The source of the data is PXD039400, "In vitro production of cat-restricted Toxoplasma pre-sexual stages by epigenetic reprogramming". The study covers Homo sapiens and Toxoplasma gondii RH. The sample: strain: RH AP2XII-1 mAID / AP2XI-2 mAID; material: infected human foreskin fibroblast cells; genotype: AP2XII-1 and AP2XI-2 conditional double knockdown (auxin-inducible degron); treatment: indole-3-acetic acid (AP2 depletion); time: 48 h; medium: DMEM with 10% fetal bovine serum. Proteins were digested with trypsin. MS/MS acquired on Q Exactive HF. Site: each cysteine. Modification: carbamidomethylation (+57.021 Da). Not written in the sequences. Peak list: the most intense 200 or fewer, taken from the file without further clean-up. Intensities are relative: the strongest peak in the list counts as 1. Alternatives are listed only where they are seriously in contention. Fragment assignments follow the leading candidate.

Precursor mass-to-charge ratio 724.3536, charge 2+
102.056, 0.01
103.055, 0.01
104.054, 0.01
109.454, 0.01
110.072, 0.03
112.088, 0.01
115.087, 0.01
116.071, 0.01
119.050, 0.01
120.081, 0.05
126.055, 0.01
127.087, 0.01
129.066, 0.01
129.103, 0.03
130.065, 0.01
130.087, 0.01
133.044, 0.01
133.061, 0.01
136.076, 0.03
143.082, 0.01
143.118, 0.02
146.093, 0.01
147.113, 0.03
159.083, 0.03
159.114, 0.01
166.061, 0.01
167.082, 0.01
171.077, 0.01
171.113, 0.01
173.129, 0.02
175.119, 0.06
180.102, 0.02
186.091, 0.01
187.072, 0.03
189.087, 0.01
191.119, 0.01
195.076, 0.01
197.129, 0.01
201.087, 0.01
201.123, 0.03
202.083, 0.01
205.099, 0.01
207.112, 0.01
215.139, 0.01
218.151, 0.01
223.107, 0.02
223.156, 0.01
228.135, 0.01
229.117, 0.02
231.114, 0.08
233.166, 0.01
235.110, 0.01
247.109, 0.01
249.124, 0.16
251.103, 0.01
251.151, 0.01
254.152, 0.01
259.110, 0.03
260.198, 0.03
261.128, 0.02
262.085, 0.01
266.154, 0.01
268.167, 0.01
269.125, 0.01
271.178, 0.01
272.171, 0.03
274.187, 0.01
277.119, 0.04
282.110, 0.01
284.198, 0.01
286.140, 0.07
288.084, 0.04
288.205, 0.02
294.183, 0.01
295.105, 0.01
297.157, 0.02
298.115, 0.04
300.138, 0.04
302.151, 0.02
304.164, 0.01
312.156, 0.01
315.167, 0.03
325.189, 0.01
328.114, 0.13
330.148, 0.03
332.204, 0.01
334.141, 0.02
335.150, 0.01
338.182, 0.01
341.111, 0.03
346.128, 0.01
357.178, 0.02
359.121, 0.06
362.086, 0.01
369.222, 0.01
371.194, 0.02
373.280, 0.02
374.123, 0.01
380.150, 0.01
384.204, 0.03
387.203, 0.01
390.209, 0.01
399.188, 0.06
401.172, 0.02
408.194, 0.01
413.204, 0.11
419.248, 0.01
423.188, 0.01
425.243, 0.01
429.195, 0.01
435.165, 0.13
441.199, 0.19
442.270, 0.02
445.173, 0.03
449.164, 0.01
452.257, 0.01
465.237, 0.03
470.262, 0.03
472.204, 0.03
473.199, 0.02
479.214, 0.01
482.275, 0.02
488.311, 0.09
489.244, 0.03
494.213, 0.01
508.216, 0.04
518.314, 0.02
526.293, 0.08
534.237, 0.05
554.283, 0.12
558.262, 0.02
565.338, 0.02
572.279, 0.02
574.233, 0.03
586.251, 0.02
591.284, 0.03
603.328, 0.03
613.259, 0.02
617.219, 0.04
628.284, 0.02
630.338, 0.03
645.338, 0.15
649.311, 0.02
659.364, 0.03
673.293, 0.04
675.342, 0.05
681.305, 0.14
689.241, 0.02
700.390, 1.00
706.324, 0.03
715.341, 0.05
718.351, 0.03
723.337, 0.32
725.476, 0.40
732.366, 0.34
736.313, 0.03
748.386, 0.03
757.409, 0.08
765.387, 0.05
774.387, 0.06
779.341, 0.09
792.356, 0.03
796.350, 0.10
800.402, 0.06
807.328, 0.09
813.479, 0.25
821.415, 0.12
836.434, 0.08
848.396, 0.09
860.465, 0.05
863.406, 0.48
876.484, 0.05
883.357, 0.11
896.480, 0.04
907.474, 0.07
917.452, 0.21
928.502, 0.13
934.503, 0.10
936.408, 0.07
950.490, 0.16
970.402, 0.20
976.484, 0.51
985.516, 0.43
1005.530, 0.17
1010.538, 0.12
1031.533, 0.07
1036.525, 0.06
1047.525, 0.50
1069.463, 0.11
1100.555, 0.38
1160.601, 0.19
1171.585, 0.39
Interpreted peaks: 147.11: y1 +K | 260.20: y2 +L | 373.28: y3 +I | 488.31: y4 +D | 603.33: y5 +D | 700.39: y6 +P | 813.48: y7 +I | 928.50: y8 +D | 985.52: y9 +G | 1100.56: y10 +D | 1171.59: y11 +A | 277.12: b2 +EF | 129.10: y1-H2O | 130.09: y1-NH3 | 259.11: b2-H2O | 330.15: b3-H2O | 445.17: b4-H2O | 617.22: b6-H2O | 102.06: a1 | 249.12: a2 | 715.34: prec-H2O(2+) | 286.14: int GDI | 288.08: int DGD | 328.11: int PDD | 334.14: int FAD | 359.12: int ADGD | 441.20: int DIPD | 554.28: int PDDIL | 120.08: immonium F
Match: EFADGDIPDDILK - 99%
Modified residues: none; Formula: C64H98N14O24; Matched intensity: 33%; Species: Toxoplasma gondii; Stretches of unproven order: E1-F2